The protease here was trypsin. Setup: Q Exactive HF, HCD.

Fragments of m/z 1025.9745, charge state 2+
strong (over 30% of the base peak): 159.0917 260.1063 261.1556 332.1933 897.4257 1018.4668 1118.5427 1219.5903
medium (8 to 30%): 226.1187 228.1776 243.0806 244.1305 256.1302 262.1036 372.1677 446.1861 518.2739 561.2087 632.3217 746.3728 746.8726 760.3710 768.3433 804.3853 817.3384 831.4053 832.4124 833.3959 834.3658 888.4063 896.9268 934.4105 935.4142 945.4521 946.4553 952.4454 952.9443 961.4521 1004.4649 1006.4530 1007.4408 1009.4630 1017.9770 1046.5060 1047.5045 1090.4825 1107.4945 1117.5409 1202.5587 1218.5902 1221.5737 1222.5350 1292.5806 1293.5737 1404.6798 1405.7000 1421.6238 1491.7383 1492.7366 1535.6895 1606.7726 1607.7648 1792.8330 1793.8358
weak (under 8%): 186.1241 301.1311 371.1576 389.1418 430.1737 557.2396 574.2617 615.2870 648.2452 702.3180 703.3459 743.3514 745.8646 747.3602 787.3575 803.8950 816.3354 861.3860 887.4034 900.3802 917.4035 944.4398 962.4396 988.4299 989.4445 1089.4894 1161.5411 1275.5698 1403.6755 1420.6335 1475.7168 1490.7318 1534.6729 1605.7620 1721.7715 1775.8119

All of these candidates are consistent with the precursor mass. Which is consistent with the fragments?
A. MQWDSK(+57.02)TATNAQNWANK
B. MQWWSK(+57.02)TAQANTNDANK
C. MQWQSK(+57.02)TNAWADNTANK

The answer is A, MQWDSK(+57.02)TATNAQNWANK. Matched b and y ions stand at 18 for A, 8 for B and 5 for C.

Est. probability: 0.90
Interpreted peaks:
260.1063: b2
261.1556: y2
332.1933: y3
159.0917: immonium W
518.2739: y4
1218.5902: y11
632.3217: y5
946.4553: y8+i
1046.5060: y9
1117.5409: y10
945.4521: y8
831.4053: y7
243.0806: b2-NH3
760.3710: y6
561.2087: b4
934.4105: b7
372.1677: int NWA
446.1861: b3
244.1305: y2-NH3
574.2617: int WDSK(+57.02)
1490.7318: y13
615.2870: y5-NH3
816.3354: b6-NH3
988.4299: b8-NH3
1605.7620: y14
743.3514: y6-NH3
430.1737: int QWD
648.2452: b5
745.8646: y13(2+)